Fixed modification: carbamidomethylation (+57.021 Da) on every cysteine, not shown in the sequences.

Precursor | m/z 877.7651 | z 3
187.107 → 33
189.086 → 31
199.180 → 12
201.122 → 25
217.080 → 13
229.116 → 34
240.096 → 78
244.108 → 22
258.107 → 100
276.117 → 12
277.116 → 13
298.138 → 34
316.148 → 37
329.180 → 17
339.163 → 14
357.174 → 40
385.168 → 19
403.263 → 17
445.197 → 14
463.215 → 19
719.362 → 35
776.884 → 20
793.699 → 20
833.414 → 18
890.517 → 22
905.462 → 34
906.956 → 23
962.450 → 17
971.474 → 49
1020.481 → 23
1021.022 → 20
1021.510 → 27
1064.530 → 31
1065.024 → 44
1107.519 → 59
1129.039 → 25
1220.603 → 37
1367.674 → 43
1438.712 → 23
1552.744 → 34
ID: STSVESVEFINAFLSDSVSNDQKK (high)
Modified residues: none
Calculated mass: 2630.2712 Da
Error: +0.9 ppm
Matched intensity: 79%
Bonds covered: 17 of 23
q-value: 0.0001
Observed mass: 2630.273 Da
Annotation: b3-H2O (258.107) | y10 (1107.519) | y17(2+) (971.474) | y19(2+) isotope (1065.024) | y12 (1367.674) | b4-H2O (357.174) | SVE internal (316.148) | y11 (1220.603) | y6 (719.362) | y14 (1552.744) | y8 (905.462) | VE internal (229.116) | SVE-H2O internal (298.138) | SV internal (187.107) | b2 (189.086) | y19(2+) (1064.530) | LS internal (201.122) | y20(2+) (1129.039) | y16(2+) (906.956) | y9 (1020.481) | y13 (1438.712) | y14(2+) (776.884) | y18(2+) (1021.022) | SVEF internal (463.215) | y15(2+) (833.414) | y17-H2O(2+) (962.450) | y3 (403.263) | ES internal (217.080) | EF internal (277.116) | b3 (276.117)

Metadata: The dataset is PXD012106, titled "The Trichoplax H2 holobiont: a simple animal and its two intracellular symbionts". The material is from Trichoplax sp. H2. The sample: material: whole animals. The proteins were cleaved with trypsin. Run on Q Exactive, fragmented with HCD.